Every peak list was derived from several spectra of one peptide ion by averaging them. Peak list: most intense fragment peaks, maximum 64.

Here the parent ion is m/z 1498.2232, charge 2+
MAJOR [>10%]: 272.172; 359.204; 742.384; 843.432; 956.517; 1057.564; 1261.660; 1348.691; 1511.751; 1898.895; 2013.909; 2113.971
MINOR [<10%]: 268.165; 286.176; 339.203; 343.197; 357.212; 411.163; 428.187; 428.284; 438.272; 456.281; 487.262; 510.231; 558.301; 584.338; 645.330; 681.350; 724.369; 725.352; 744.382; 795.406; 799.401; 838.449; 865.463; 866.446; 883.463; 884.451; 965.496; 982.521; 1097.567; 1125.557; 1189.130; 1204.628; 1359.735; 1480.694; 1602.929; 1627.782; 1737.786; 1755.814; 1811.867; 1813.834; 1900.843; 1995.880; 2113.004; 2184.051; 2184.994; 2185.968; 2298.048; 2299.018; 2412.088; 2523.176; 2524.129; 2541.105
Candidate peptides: {"ALTAVQNNAVDSGQDYSGFTLTPSAQSPR": "99%"}
Mods: none | Molecular formula: C127H199N37O47 | Calculated mass: 2994.4319 Da | From protein: Glutarate 2-hydroxylase (glaH, P76621) | Position in protein: 3-31
Peaks accounted for:
  268.165 b3-H2O+
  272.172 y2+
  286.176 b3+
  339.203 b4-H2O+
  357.212 b4+
  359.204 y3+
  428.187 int(QNNA)
  428.284 a5+
  438.272 b5-H2O+
  456.281 b5+
  487.262 y4+
  558.301 y5+
  584.338 b6+
  645.330 y6+
  681.350 b7-NH3+
  724.369 y7-H2O+
  725.352 y7-NH3+
  742.384 y7+
  795.406 b8-NH3+
  843.432 y8+
  865.463 b9-H2O+
  866.446 b9-NH3+
  883.463 b9+
  956.517 y9+
  965.496 b10-NH3+
  982.521 b10+
  1057.564 y10+
  1097.567 b11+
  1204.628 y11+
  1261.660 y12+
  1348.691 y13+
  1511.751 y14+
  1737.786 y16-NH3+
  1811.867 y17+
  1898.895 y18+
  1995.880 y19-H2O+
  2013.909 y19+
  2113.004 y20+
  2184.051 y21+
  2298.048 y22+
  2299.018 y22+ isotope
  2412.088 y23+
  2523.176 y24-NH3+

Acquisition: Origin (species): Escherichia coli. Fragmentation method: HCD.